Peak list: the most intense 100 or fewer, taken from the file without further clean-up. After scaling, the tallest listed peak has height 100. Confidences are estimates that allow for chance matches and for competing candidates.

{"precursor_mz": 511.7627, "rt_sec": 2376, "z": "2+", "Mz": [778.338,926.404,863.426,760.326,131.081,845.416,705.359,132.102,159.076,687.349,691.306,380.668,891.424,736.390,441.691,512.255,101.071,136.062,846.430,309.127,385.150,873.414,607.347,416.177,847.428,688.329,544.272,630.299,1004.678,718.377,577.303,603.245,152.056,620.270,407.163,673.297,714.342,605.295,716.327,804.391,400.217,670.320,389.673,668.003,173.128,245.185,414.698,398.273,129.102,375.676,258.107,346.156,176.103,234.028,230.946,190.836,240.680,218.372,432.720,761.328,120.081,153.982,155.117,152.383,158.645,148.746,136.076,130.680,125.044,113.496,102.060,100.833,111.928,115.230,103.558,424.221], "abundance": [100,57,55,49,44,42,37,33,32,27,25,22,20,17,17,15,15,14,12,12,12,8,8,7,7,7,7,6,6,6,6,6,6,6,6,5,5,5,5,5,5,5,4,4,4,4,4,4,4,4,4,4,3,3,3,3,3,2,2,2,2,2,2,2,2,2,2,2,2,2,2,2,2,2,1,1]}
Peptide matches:
* SAQEKM[+15.9949]SIL, probability 99%
Modifications: oxidation on M6
Molecular formula: C42H75N11O16S
Calculated mass: 1021.5114 Da
Precursor mass error: -0.5 ppm
Intensity explained: 57%
Backbone bonds with an ion: 7 of 8
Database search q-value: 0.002
Observed mass: 1021.511 Da
Stretches of unproven order: S1-A2
Peak labels: 101.071: imm(Q); 131.081: a2; 132.102: y1; 159.076: b2; 245.185: y2; 258.107: QE internal; 346.156: b6(2+); 380.668: b7-18(2+); 389.673: b7(2+); 416.177: b4; 544.272: b5; 607.347: y5; 673.297: b6-18; 691.306: b6; 714.342: b7-64; 718.377: y6-18; 736.390: y6; 760.326: b7-18; 761.328: b7-18 13C; 778.338: b7; 846.430: y7-18; 847.428: y7-18 13C; 863.426: a8; 873.414: b8-18; 891.424: b8

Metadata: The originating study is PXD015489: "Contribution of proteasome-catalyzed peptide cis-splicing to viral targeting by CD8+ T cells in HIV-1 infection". The sample derives from Homo sapiens. Sample conditions: strain: CD4.221 HLA-C*03:03 transfectant; material: B cell line cells; treatment: HIV-1 NL4-3 infection; extract: HLA class I-bound peptides (W6/32 immunoprecipitation). Measurement was carried out with no protease digestion. The instrument was Orbitrap Fusion Lumos.